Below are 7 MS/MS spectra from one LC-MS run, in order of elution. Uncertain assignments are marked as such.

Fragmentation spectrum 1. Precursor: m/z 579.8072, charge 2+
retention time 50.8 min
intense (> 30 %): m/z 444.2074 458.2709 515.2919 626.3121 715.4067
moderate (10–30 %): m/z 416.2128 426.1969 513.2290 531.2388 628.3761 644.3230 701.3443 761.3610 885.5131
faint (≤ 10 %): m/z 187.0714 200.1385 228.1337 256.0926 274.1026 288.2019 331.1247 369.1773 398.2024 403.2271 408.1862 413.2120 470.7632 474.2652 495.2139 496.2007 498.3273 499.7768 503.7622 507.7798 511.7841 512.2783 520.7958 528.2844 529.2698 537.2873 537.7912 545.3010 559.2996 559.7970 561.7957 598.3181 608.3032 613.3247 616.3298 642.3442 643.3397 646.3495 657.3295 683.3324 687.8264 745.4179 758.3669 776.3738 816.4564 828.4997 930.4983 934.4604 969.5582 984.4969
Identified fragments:
* 200.1385 = a2
* 228.1337 = b2
* 288.2019 = y2
* 403.2271 = y3
* 413.2120 = b4
* 474.2652 = y4
* 512.2783 = b5
* 545.3010 = y5
* 613.3247 = b6
* 646.3495 = y6
* 745.4179 = y7
* 816.4564 = y8
* 930.4983 = y9
Best match: NINAVTAADIR at M+1 (tentative, 60%) or N(+0.98)INAVTAADIR (speculative, 20%) or NIN(+0.98)AVTAADIR (speculative, 10%)

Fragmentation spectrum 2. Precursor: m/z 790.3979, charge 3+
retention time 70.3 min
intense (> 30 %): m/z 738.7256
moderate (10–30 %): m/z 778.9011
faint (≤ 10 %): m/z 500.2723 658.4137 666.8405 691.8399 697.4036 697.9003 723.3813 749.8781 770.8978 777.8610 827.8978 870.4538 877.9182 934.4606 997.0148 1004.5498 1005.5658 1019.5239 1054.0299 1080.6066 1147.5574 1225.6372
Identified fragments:
* 997.0148 = y19++
* 1054.0299 = b20++
Best match: FNNPEGLAISSDGKTLYIADSR at M+1 (tentative, 45%)

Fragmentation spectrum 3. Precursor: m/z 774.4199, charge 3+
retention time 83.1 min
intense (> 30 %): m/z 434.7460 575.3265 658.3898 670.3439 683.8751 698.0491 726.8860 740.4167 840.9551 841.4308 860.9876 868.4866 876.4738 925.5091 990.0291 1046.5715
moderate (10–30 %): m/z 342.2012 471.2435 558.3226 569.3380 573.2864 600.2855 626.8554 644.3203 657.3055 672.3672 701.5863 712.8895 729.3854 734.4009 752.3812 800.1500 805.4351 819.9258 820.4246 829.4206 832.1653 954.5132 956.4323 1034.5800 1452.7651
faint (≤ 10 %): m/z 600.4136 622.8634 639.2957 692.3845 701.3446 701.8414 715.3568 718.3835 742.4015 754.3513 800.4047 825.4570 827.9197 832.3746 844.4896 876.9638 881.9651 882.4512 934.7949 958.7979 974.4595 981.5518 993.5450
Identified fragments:
* 342.2012 = b3
* 434.7460 = y9++
* 471.2435 = b4
* 558.3226 = y6
* 569.3380 = y11++
* 600.2855 = b5
* 626.8554 = y12++
* 639.2957 = b6-H2O
* 657.3055 = b6
* 670.3439 = b12++
* 672.3672 = y7
* 683.8751 = y13++
* 698.0491 = y20+++
* 726.8860 = b13++
* 740.4167 = y14++
* 752.3812 = b7-H2O
* 841.4308 = b8
* 860.9876 = y17++
* 868.4866 = y9
* 881.9651 = b16++
* 925.5091 = y18++
* 954.5132 = b9
* 990.0291 = y19++
* 1046.5715 = y20++
* 1452.7651 = b13
Best match: DLIEEGIALNDRLPVNPSGGLK at M+1 (firm, 99%)

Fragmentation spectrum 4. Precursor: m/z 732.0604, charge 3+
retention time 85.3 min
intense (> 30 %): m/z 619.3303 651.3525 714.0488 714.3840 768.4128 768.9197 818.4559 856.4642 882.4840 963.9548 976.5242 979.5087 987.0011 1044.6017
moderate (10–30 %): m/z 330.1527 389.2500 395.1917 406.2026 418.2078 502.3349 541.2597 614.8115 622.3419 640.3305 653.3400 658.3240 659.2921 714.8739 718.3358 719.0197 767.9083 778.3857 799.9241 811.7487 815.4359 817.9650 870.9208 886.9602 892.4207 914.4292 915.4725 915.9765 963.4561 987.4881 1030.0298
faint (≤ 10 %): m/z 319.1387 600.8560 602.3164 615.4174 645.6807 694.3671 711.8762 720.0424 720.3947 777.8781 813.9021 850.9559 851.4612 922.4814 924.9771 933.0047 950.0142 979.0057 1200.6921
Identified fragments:
* 541.2597 = b5-H2O
* 622.3419 = y18+++
* 640.3305 = b6-H2O
* 651.3525 = y19+++
* 768.9197 = y15++
* 818.4559 = y16++
* 882.4840 = y17++
* 933.0047 = y18++
* 976.5242 = y19++
Best match: EISTQVN(+0.98)LLSINAAIEAAHAK (tentative, 50%) or EISTQVNLLSIN(+0.98)AAIEAAHAK (speculative, 30%)
Localization is not certain.

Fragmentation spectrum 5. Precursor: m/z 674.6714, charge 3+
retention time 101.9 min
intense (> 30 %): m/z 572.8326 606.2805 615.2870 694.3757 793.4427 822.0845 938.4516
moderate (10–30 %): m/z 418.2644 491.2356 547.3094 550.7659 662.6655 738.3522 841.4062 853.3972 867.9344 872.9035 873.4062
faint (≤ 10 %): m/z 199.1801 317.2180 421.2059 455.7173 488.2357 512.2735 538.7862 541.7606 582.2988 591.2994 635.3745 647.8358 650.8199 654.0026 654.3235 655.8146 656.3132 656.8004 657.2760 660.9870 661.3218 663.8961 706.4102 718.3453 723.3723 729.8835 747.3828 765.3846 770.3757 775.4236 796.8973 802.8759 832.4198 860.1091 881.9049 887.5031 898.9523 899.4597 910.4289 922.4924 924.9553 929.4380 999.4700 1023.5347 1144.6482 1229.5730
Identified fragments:
* 317.2180 = y3
* 418.2644 = y4
* 512.2735 = y9++
* 538.7862 = y10-H2O++
* 547.3094 = y5
* 582.2988 = y11-H2O++
* 591.2994 = y11++
* 657.2760 = b6
* 694.3757 = y6
* 770.3757 = b7
* 775.4236 = y7-H2O
* 793.4427 = y7
* 841.4062 = b8
* 910.4289 = b9-H2O
* 922.4924 = y8
* 999.4700 = b10
* 1023.5347 = y9
* 1229.5730 = b12
Best match: PPGFEELASATEVFETGIK (firm, 99%)

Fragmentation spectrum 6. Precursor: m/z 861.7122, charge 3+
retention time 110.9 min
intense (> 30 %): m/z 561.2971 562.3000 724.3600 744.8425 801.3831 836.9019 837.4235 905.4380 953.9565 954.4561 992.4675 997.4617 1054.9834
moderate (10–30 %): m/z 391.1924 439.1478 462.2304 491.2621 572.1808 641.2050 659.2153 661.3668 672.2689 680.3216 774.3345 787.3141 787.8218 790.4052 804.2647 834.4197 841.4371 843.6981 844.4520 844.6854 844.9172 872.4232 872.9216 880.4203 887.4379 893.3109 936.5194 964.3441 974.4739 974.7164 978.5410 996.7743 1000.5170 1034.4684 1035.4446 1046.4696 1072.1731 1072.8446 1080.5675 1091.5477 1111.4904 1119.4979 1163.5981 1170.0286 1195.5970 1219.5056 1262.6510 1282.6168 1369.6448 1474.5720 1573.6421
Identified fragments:
* 491.2621 = y4
* 562.3000 = y5
* 572.1808 = b5-H2O
* 659.2153 = b6-H2O
* 661.3668 = y6
* 672.2689 = b12-H2O++
* 680.3216 = y12++
* 744.8425 = y13++
* 787.8218 = b14-NH3++
* 790.4052 = y7
* 801.3831 = y14++
* 836.9019 = y15++
* 872.4232 = y16++
* 872.9216 = y16++ M+1
* 893.3109 = b8-H2O
* 905.4380 = y8
* 953.9565 = y17++
* 954.4561 = y17++ M+1
* 964.3441 = b9-H2O
* 992.4675 = y9
* 997.4617 = y18++
* 1046.4696 = y19-NH3++
* 1054.9834 = y19++
* 1091.5477 = y10
* 1119.4979 = y20++
* 1170.0286 = y21++
* 1474.5720 = b13-H2O
* 1573.6421 = b14-H2O
Best match: EN(+0.98)TEDSYAAIEHMVSN(+0.98)EVAQCLK (good, 95%)

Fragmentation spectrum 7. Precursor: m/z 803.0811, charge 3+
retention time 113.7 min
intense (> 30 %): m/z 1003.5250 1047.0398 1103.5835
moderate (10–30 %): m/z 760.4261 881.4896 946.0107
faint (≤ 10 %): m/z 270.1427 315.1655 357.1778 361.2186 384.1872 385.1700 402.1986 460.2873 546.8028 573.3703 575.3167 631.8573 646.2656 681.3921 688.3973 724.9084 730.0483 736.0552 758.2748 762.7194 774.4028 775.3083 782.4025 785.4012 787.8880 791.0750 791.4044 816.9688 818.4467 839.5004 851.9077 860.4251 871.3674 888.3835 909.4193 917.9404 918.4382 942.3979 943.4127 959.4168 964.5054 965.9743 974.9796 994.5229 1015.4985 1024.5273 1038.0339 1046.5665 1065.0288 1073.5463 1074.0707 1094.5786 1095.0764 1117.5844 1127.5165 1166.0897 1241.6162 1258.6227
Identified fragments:
* 315.1655 = b3
* 361.2186 = y3
* 384.1872 = b4-H2O
* 385.1700 = b4-NH3
* 402.1986 = b4
* 460.2873 = y4
* 546.8028 = y9++
* 573.3703 = y5
* 575.3167 = y10++
* 631.8573 = y11++
* 646.2656 = b6
* 681.3921 = y12++
* 688.3973 = y6
* 724.9084 = y13++
* 736.0552 = y20+++
* 760.4261 = y14++
* 775.3083 = b7
* 816.9688 = y15++
* 851.9077 = b16-NH3++
* 860.4251 = b16++
* 871.3674 = b8-NH3
* 881.4896 = y16++
* 909.4193 = b17-NH3++
* 917.9404 = b17++
* 918.4382 = b17++ M+1
* 942.3979 = b9-NH3
* 946.0107 = y17++
* 964.5054 = y8
* 965.9743 = b18-NH3++
* 994.5229 = y18-H2O++
* 1003.5250 = y18++
* 1015.4985 = b19-NH3++
* 1038.0339 = y19-H2O++
* 1047.0398 = y19++
* 1065.0288 = b20-NH3++
* 1073.5463 = b20++
* 1094.5786 = y20-H2O++
* 1095.0764 = y20-NH3++
* 1103.5835 = y20++
* 1127.5165 = b11-H2O
* 1258.6227 = b12
Best match: SNLSDEEIASVLGKFQ(+0.98)N(+0.98)LVVSR (firm, 98%)

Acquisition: Protease for the digest: trypsin. The measurements used LTQ Orbitrap Velos as the mass spectrometer and CID for fragmentation.